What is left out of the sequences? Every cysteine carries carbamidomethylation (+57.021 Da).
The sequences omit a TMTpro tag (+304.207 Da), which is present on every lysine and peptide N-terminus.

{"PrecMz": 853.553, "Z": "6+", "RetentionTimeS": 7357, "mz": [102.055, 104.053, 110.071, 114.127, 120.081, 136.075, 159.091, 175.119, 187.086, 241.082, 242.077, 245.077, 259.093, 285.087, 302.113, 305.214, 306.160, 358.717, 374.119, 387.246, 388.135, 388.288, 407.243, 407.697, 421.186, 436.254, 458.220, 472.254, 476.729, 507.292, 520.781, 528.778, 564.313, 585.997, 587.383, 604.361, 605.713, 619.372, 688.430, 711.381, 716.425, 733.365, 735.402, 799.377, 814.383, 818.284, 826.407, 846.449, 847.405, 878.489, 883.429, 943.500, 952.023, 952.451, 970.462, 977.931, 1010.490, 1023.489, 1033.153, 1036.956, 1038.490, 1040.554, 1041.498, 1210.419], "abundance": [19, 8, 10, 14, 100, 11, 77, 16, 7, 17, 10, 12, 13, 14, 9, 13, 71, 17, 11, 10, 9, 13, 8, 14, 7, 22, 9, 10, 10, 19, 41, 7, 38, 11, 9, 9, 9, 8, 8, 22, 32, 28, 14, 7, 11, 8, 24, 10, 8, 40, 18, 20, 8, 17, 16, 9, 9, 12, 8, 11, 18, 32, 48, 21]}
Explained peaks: 175.119 = y1, 306.160 = y2, 421.186 = y3, 733.365 = y7, 846.449 = y8, 943.500 = y9, 472.254 = y9^2+, 1040.554 = y10, 520.781 = y10^2+, 878.489 = y14^2+, 585.997 = y14^3+, 952.023 = y15^2+, 436.254 = b1, 507.292 = b2, 564.313 = b3, 711.381 = b4, 826.407 = b5, 883.429 = b6, 952.451 = b7-H3PO4, 1023.489 = b8-H3PO4, 241.082 = int(EE-H2O), 245.077 = int(DE), 259.093 = int(EE), 374.119 = int(DEE), 388.135 = int(EEE), 587.383 = int(PGK), 619.372 = int(GKE), 716.425 = int(PGKE), 102.055 = Imm-E, 104.053 = Imm-M, 110.071 = Imm-H, 120.081 = Imm-F, 136.075 = Imm-Y, 159.091 = Imm-W, 305.214 = intact tag
Leading candidate: MAGFDGS[+79.9663]AW[+15.9949]DEEEEEPPDHQYYNDFPGKEPPLGGVVDMR via the M+1 peak
Estimated probability: 60%
Other possibilities: MAGFDGS[+79.9663]AWDEEEEEPPDH[+15.9949]QYYNDFPGKEPPLGGVVDMR via the M+1 peak (20%)
Too few site-determining ions to place the modification firmly.
Observed mass: 5115.274 Da (M+1 peak)

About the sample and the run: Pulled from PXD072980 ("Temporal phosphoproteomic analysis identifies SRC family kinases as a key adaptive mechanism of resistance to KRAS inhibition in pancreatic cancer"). Sampled organism(s): Homo sapiens. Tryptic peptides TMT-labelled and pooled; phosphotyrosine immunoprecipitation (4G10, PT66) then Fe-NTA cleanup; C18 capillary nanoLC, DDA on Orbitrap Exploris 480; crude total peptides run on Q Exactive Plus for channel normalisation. Recorded for this sample: strain: Panc 04.03; material: pancreatic cancer cells. Protein cleavage by trypsin. Fragmentation was carried out by HCD, with Orbitrap Exploris 480 as the instrument.